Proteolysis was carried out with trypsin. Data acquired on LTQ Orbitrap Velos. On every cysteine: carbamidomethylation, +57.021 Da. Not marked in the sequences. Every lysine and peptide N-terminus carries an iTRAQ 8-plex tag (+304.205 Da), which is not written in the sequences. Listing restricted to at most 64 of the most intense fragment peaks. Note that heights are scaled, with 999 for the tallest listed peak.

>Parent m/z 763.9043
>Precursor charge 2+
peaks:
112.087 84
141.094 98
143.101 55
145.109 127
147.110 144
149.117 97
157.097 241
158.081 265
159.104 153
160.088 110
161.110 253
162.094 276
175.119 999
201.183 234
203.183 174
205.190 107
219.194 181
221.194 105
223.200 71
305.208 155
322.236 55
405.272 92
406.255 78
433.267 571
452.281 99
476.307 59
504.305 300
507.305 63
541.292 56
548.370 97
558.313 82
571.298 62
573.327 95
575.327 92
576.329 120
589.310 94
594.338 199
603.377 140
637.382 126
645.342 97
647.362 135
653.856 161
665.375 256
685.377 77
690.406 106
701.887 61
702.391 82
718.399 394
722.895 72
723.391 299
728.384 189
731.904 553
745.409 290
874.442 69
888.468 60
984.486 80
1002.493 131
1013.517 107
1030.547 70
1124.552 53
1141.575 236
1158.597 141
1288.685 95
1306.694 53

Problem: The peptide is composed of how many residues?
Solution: 10 amino acid residues.

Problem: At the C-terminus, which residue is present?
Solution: The residue is arginine (R).

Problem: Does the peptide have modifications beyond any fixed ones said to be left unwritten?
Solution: Yes, it carries oxidation on M5.

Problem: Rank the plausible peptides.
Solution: QAVDM(+15.99)SPFRR (prob. 99%)

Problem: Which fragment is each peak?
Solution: 175.119 [y_1] | 575.327 [y_4] | 433.267 [b_1] | 504.305 [b_2] | 603.377 [b_3] | 718.399 [b_4] | 558.313 [y_4-NH3] | 645.342 [y_5-NH3] | 745.409 [y_6-CH4SO] | 888.468 [b_6-CH4SO] | 1288.685 [b_9-CH4SO] | 405.272 [a_1] | 476.307 [a_2] | 690.406 [a_4] | 731.904 [p-CH4SO²⁺] | 112.087 [R-NH3 immonium] | 305.208 [whole tag]